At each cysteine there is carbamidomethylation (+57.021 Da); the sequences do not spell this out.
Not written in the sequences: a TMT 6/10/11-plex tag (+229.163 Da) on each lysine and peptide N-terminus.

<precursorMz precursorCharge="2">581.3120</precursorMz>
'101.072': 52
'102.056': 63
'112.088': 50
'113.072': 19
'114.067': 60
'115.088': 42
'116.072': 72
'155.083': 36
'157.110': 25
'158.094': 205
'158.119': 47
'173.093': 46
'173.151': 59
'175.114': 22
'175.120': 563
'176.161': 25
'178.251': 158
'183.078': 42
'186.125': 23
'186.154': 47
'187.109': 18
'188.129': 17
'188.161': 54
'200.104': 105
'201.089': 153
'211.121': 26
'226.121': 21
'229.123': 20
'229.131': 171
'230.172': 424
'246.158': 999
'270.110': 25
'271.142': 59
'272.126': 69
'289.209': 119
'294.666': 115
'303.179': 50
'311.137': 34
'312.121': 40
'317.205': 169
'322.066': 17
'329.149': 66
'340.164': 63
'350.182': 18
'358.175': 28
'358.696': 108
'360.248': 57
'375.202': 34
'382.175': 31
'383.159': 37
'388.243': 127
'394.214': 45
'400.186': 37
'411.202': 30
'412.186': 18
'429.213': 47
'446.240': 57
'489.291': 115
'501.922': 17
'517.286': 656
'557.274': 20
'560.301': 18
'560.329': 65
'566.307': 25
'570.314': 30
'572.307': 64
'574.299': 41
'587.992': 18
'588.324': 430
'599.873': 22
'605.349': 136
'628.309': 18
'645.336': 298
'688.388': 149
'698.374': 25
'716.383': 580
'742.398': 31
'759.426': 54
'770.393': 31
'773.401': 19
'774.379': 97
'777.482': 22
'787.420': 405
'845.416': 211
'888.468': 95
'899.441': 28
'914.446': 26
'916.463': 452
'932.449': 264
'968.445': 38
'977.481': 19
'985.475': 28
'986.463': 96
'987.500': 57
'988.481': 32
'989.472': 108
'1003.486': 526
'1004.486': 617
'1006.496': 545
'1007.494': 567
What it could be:
  SAEAQAEAR [0.99]
Modified residues: only the fixed ones; Formula: C44[13C]4H81N14[15N]O18; Error: +9.1 ppm; Protein match: DNA-directed RNA polymerase subunit beta' (rpoC, Q250N9); Neutral mass: 1160.609 Da
Ion assignments: 101.072 is imm. Q, 102.056 is imm. E, 112.088 is imm. R-NH3, 157.110 is y1-H2O+, 158.094 is y1-NH3+, 173.093 is AE-CO internal, 175.120 is y1+, 183.078 is AE-H2O internal, 200.104 is AQ internal, 201.089 is AE internal, 229.131 is y2-NH3+, 230.172 is intact tag, 246.158 is y2+, 271.142 is AQA internal, 272.126 is AEA internal, 289.209 is a1+, 311.137 is EAQ-H2O internal, 317.205 is b1+, 329.149 is EAQ internal, 358.175 is y3-NH3+, 360.248 is a2+, 375.202 is y3+, 388.243 is b2+, 400.186 is AEAQ internal, 429.213 is y4-NH3+, 446.240 is y4+, 489.291 is a3+, 517.286 is b3+, 557.274 is y5-NH3+, 560.329 is a4+, 570.314 is b4-H2O+, 572.307 is precursor-H2O++, 574.299 is y5+, 588.324 is b4+, 628.309 is y6-NH3+, 645.336 is y6+, 688.388 is a5+, 698.374 is b5-H2O+, 716.383 is b5+, 759.426 is a6+, 770.393 is b6-NH3+, 774.379 is y7+, 787.420 is b6+, 845.416 is y8+, 888.468 is a7+, 899.441 is b7-NH3+, 916.463 is b7+, 987.500 is b8+

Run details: Organism of origin: Desulfitobacterium hafniense DCB-2. Conditions of this sample: strain: DCB-2; material: cells; extract: OFF-Gel peptide fraction; fraction: 02. The digest was prepared with trypsin. Peptides were fragmented with HCD and the spectra were recorded on Orbitrap Fusion Lumos.